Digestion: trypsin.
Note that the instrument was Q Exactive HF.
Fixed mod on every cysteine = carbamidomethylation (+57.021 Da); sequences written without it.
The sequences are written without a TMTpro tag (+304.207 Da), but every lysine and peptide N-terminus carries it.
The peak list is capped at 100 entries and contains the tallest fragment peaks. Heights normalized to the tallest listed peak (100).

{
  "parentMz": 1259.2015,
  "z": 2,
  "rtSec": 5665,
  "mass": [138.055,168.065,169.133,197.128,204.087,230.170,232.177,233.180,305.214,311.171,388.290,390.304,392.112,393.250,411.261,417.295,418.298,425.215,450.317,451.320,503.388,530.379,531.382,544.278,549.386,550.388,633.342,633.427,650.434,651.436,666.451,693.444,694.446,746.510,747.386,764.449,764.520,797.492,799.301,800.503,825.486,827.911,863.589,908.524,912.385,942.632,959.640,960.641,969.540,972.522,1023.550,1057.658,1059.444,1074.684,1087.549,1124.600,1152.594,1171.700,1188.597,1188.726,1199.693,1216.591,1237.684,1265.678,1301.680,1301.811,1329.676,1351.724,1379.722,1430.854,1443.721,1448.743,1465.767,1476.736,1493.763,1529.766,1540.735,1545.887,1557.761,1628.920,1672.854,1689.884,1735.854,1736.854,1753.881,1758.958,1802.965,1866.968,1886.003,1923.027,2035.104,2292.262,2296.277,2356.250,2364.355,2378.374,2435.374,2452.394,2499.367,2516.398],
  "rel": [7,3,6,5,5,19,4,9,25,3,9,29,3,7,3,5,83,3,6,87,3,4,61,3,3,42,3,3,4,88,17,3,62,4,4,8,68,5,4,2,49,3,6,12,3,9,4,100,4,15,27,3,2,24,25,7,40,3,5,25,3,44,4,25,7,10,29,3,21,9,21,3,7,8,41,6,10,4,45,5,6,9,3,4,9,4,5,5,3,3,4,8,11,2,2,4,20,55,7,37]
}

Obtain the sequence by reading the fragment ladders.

Given a precursor m/z of 1259.2015 and a charge of 2+, the neutral mass equals 2516.388 Da.

We read the y series from the C-terminus, starting from water plus a proton (19.018):
y1 451.320: +432.302 = K(+304.21)
y2 550.388: +99.068 = V
y3 651.436: +101.048 = T
y4 764.520: +113.084 = L/I
y5 863.589: +99.069 = V
y6 960.641: +97.052 = P
y7 1074.684: +114.043 = N
y8 1188.726: +114.042 = N
y9 1301.811: +113.085 = L/I
y10 1430.854: +129.043 = E
y11 1545.887: +115.033 = D
Remainder from the last y ion to MH+: 971.51 = a gap (residues unknown)

In the b series, reading runs from the N-terminus and begins at a proton (1.007):
b1 418.298: +417.291 = L/I with the terminal +304.21
b2 531.382: +113.084 = L/I
b3 694.446: +163.064 = Y
b4 825.486: +131.040 = M
b5 972.522: +147.036 = M(+15.99)
b6 1087.549: +115.027 = D
b7 1216.591: +129.042 = E
b8 1329.676: +113.085 = L/I
b9 1443.721: +114.045 = N
b10 1557.761: +114.040 = N
b12 1753.881: +196.120 = a gap consistent with P + V
b13 1866.968: +113.087 = L/I
Remainder from the last b ion to MH+ minus water: 632.42 = a gap (residues unknown)

Record: peptide ILYMM[+15.9949]DEINNPVLTVK, matched; mass 2516.388 Da, calculated. The masses do not tell L from I, so that choice is not read from the ladders.

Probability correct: 0.99
Explained peaks: 169.13 [int PV-CO] | 197.13 [int PV] | 305.21 [cleaved tag] | 311.17 [int NPV] | 390.30 [a1] | 392.11 [int M[+15.9949]DE] | 411.26 [int PVLT] | 418.30 [b1] | 425.22 [int NNPV] | 451.32 [y1] | 503.39 [a2] | 531.38 [b2] | 550.39 [y2] | 633.43 [y3-H2O] | 651.44 [y3] | 666.45 [a3] | 694.45 [b3] | 746.51 [y4-H2O] | 764.52 [y4] | 797.49 [a4] | 825.49 [b4] | 863.59 [y5] | 908.52 [b5-CH4SO] | 942.63 [y6-H2O] | 960.64 [y6] | 972.52 [b5] | 1023.55 [b6-CH4SO] | 1057.66 [y7-NH3] | 1074.68 [y7] | 1087.55 [b6] | 1152.59 [b7-CH4SO] | 1171.70 [y8-NH3] | 1188.60 [a7] | 1188.73 [y8] | 1216.59 [b7] | 1265.68 [b8-CH4SO] | 1301.68 [a8] | 1301.81 [y9] | 1329.68 [b8] | 1379.72 [b9-CH4SO] | 1430.85 [y10] | 1443.72 [b9] | 1493.76 [b10-CH4SO] | 1529.77 [a10] | 1540.74 [b10-NH3] | 1545.89 [y11] | 1557.76 [b10] | 1628.92 [y12-CH4SO] | 1689.88 [b12-CH4SO] | 1736.85 [b12-NH3] | 1753.88 [b12] | 1802.97 [b13-CH4SO] | 1866.97 [b13] | 1923.03 [y14-CH4SO]